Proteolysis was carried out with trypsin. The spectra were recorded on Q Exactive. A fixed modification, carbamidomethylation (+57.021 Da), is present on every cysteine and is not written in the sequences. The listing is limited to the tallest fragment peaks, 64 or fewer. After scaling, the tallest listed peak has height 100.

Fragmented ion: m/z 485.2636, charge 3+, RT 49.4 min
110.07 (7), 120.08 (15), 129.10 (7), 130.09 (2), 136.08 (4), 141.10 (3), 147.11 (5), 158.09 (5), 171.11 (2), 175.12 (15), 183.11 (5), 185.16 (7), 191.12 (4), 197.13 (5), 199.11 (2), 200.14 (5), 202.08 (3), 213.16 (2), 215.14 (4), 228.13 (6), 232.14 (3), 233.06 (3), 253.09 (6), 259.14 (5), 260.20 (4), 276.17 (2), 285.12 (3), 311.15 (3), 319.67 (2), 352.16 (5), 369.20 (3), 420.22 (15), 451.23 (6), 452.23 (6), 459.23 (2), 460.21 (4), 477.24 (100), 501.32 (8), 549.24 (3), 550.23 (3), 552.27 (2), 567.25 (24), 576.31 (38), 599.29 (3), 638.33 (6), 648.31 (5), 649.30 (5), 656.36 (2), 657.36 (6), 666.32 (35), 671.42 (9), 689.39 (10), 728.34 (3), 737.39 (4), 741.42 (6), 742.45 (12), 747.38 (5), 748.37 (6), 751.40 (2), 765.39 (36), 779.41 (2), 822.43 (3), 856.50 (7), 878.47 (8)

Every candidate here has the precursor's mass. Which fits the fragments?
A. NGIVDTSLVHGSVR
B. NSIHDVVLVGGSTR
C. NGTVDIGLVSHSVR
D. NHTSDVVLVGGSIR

NSIHDVVLVGGSTR, option B.

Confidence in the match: 99%
What each peak is:
| m/z | ion |
|---|---|
| 477.24 | y5 |
| 576.31 | y6 |
| 765.39 | b7 |
| 666.32 | b6 |
| 567.25 | b5 |
| 420.22 | y4 |
| 175.12 | y1 |
| 689.39 | y7 |
| 878.47 | b8 |
| 110.07 | immonium H |
| 185.16 | internal VL-CO |
| 253.09 | internal HD |
| 451.23 | internal HDVV |
| 638.33 | a6 |
| 452.23 | b4 |
| 748.37 | b7-NH3 |
| 158.09 | y1-NH3 |
| 649.30 | b6-NH3 |
| 352.16 | internal HDV |
| 259.14 | y2-NH3 |
| 648.31 | b6-H2O |
| 747.38 | b7-H2O |
| 460.21 | y5-NH3 |
| 737.39 | a7 |
| 202.08 | b2 |
| 550.23 | b5-NH3 |
| 549.24 | b5-H2O |
| 213.16 | internal VL |
| 459.23 | y5-H2O |
| 276.17 | y2 |